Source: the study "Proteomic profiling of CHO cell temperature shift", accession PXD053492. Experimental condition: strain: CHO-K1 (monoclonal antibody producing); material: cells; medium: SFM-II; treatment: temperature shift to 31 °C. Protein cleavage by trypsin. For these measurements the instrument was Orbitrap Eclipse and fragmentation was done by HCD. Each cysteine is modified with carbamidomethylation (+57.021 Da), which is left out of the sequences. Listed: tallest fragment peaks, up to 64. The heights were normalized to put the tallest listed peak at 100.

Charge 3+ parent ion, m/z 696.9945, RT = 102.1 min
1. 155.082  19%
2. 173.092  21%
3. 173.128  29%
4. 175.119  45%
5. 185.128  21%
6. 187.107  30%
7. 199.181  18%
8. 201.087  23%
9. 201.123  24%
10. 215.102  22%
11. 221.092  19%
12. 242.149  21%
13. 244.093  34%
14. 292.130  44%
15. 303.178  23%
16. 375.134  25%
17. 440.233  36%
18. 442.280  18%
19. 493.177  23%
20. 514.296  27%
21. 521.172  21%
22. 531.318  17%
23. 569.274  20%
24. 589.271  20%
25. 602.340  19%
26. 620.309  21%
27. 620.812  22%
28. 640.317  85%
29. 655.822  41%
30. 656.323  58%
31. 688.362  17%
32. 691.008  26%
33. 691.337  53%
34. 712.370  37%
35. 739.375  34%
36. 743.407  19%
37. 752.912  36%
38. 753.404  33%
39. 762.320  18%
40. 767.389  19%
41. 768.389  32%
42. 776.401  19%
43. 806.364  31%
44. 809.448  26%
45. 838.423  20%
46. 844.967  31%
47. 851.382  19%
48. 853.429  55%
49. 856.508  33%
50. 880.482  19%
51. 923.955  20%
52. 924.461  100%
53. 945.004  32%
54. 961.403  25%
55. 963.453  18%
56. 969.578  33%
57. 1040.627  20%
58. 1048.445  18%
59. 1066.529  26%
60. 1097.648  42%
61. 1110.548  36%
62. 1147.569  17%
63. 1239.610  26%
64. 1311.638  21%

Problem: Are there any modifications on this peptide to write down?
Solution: No.

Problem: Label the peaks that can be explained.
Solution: 175.12 = y1 +R, 303.18 = y2 +Q, 440.23 = y3 +H, 569.27 = y4 +E, 640.32 = y5 +A, 739.38 = y6 +V, 853.43 = y7 +N, 924.46 = y8 +A, 1110.55 = y10 +SV, 1239.61 = y11 +E, 620.31 = y11++, 655.82 = y12++ +A, 712.37 = y13++ +L, 776.40 = y14++ +Q, 244.09 = b2 +QD, 375.13 = b3 +M, 767.39 = y14-H2O++, 521.17 = b4-NH3, 762.32 = b6-NH3, 961.40 = b8-H2O, 1048.45 = b9-H2O, 620.81 = y11++ iso1, 656.32 = y12++ iso1

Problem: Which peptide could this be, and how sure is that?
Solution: QDMYQLAESVANVAEHQR (secure)

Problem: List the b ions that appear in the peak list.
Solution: b2 and b3.

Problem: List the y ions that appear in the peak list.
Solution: y1, y2, y3, y4, y5, y6, y7, y8, y10, y11, y12, y13 and y14.

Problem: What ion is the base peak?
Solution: What appears at m/z 924.461 is y8, namely the last 8 residues (ANVAEHQR), charge 1+.